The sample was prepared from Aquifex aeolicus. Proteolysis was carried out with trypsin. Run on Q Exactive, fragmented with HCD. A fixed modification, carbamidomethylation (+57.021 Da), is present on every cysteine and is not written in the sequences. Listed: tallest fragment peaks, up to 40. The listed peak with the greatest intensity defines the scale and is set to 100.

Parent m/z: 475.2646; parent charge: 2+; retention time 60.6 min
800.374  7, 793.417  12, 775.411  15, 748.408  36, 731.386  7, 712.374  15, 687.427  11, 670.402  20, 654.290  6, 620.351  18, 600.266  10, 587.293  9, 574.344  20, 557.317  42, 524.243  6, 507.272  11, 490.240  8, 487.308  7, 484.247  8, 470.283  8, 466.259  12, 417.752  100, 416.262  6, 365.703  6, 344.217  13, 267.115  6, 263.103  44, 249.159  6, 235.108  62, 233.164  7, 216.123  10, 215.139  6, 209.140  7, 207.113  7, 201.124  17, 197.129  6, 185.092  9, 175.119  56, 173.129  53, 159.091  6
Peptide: DFLSGVRR [0.99]
Molecular formula: C41H68N14O12 | Precursor mass error: +0.6 ppm | Bond coverage: 5 of 7 | Source protein: Gfo/Idh/MocA-like oxidoreductase N-terminal domain-containing protein (aq_440, O66751) | Position in protein: 238-245 | Organism: Aquifex aeolicus | Residues whose order the peaks leave open: G5-R7
Interpreted peaks:
  175.12 y1
  487.31 y4
  574.34 y5
  687.43 y6
  344.22 y6++
  417.75 y7++
  263.10 b2
  775.41 b7
  470.28 y4-NH3
  557.32 y5-NH3
  670.40 y6-NH3
  235.11 a2
  466.26 prec-H2O++
  173.13 internal LS-CO
  201.12 internal LS